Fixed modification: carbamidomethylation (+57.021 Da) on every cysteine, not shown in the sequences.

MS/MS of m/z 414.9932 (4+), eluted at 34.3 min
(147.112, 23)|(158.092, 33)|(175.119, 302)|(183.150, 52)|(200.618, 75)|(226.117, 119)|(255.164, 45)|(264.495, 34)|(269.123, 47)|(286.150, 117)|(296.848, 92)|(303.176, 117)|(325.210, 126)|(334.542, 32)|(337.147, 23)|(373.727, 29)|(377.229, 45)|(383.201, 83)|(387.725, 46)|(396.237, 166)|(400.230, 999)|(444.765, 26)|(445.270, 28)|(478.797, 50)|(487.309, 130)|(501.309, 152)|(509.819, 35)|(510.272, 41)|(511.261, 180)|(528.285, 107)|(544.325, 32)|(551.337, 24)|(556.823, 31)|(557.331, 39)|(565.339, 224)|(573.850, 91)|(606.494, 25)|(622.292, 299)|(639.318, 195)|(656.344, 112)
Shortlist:
  RRRPPQPIQQPQR | 99%
Mods: none
Elemental formula: C70H121N29O18
Monoisotopic mass: 1655.9444 Da
Protein match: Disintegrin and metalloproteinase domain-containing protein 10 (ADAM10, O14672)
Protein's organism: Homo sapiens
What each peak is: 158.092: y(1)-NH3 | 175.119: y(1) | 200.618: y(3)²⁺ | 226.117: internal-PQ | 264.495: b(6)³⁺ | 286.150: y(2)-NH3 | 296.848: b(7)³⁺ | 303.176: y(2) | 334.542: b(8)³⁺ | 377.229: b(9)³⁺ | 383.201: y(3)-NH3 | 387.725: b(6)-NH3²⁺ | 396.237: b(6)²⁺ | 400.230: y(3) | 444.765: b(7)²⁺ | 445.270: b(7)²⁺+i | 501.309: b(8)²⁺ | 511.261: y(4)-NH3 | 528.285: y(4) | 556.823: b(9)-NH3²⁺ | 565.339: b(9)²⁺ | 639.318: y(5)-NH3 | 656.344: y(5)

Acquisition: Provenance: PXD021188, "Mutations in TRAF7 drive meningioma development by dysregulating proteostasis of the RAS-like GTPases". The origin of the sample is Homo sapiens. Experimental condition: material: primary meningeal cells; extract: tryptic digest, total proteome. The proteins had been digested by trypsin. Measurements were performed with Q Exactive HF as the instrument.